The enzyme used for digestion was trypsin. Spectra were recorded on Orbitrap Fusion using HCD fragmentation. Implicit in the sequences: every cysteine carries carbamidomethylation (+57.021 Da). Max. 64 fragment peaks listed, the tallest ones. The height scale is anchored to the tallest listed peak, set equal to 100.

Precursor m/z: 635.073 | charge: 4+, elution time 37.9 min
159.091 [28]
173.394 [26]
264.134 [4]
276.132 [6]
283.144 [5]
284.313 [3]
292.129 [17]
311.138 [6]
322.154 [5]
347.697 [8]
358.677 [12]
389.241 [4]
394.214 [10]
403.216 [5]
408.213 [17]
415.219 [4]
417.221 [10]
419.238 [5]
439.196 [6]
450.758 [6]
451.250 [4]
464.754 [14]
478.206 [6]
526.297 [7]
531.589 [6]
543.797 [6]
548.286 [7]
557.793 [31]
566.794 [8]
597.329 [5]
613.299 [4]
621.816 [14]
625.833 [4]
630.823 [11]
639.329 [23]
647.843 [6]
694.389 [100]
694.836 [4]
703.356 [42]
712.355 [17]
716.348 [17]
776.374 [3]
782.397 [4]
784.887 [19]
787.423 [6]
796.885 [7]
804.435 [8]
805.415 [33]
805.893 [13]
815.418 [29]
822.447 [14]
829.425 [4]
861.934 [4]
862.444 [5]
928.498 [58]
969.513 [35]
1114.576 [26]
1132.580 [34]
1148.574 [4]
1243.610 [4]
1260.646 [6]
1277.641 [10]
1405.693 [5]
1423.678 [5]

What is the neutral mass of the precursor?
Applying (m/z − 1.00728) × 4 yields 2536.263 Da.

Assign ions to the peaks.
389.24 y(3), 526.30 y(4), 597.33 y(5), 694.39 y(6), 347.70 y(6)++, 822.45 y(7), 969.51 y(8), 1132.58 y(9), 566.79 y(9)++, 1260.65 y(10), 630.82 y(10)++, 712.36 y(11)++, 861.93 y(13)++, 716.35 b(6), 358.68 b(6)++, 815.42 b(7), 408.21 b(7)++, 928.50 b(8), 464.75 b(8)++, 1114.58 b(9), 557.79 b(9)++, 1277.64 b(10), 639.33 b(10)++, 1405.69 b(11), 703.36 b(11)++, 784.89 b(12)++, 804.44 y(7)-H2O, 805.42 y(7)-NH3, 403.22 y(7)-NH3++, 1243.61 y(10)-NH3, 621.82 y(10)-H2O++, 796.89 y(12)-NH3++, 694.84 b(11)-NH3++, 776.37 b(12)-NH3++, 787.42 a(7), 264.13 internal YQ-CO, 276.13 internal FQ, 283.14 internal YF-CO, 292.13 internal YQ, 311.14 internal YF, 419.24 internal PAHL, 439.20 internal QYF, 478.21 internal WYQ, 548.29 internal PAHLE, 159.09 W immonium

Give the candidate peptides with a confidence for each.
VNHHLDVLWYQYFQPAHLEK [high, 99%]

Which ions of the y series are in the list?
y3, y4, y5, y6, y7, y8, y9, y10, y11 and y13.

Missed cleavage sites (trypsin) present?
No, none.